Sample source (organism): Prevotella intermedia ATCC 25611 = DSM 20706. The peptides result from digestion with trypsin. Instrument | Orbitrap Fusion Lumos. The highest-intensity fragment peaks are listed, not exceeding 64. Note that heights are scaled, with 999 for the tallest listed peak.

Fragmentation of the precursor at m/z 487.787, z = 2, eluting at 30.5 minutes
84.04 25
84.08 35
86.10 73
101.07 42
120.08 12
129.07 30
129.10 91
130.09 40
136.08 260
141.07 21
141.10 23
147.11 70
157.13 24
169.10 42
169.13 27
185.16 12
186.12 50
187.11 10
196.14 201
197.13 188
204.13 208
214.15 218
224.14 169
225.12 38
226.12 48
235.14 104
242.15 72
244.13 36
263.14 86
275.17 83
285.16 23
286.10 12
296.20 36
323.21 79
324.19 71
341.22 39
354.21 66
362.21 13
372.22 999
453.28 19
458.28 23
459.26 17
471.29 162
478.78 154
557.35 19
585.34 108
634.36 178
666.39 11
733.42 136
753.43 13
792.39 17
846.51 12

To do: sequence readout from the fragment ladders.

The uncharged mass of the precursor at m/z 487.787 (2+) is 973.559 Da.

In the y series, reading runs from the C-terminus and begins at water plus a proton (19.018):
y1 147.11: +128.09 = K
y2 204.13: +57.02 = G
y3 275.17: +71.04 = A
y4 372.22: +97.05 = P
y5 471.29: +99.07 = V
y6 634.36: +163.07 = Y
y7 733.42: +99.06 = V
y8 846.51: +113.09 = L/I
From the end of the y ladder to the whole peptide (MH+): 128.06 = Q

Start at 1.007 (a proton) and follow the b series from the N-terminus:
b2 242.15: +241.14 = possibly L/I + Q (order not shown)
b3 341.22: +99.07 = V

The peptide QLVYVPAGK is the match, with a theoretical mass of 973.560 Da. Note that the steps do not separate L from I.

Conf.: 99%
Marked peaks: 372.22 y4+; 136.08 immonium Y; 214.15 a2+; 204.13 y2+; 197.13 VP internal; 634.36 y6+; 224.14 b2-H2O+; 471.29 y5+; 478.78 p-H2O++; 733.42 y7+; 585.34 b5-H2O+; 235.14 VY-CO internal; 129.10 y1-H2O+; 263.14 VY internal; 275.17 y3+; 323.21 b3-H2O+; 86.10 immonium L/I; 242.15 b2+; 324.19 b3-NH3+; 147.11 y1+; 354.21 y4-H2O+; 186.12 y2-H2O+; 226.12 PAG internal; 169.10 PA internal; 101.07 a1+; 130.09 y1-NH3+; 341.22 b3+; 225.12 b2-NH3+; 84.08 immonium K-NH3; 129.07 AG internal; 169.13 VP-CO internal; 84.04 immonium Q-NH3; 141.10 PA-CO internal; 459.26 VYVP internal; 362.21 VYV internal; 753.43 b7-H2O+; 846.51 y8+; 187.11 y2-NH3+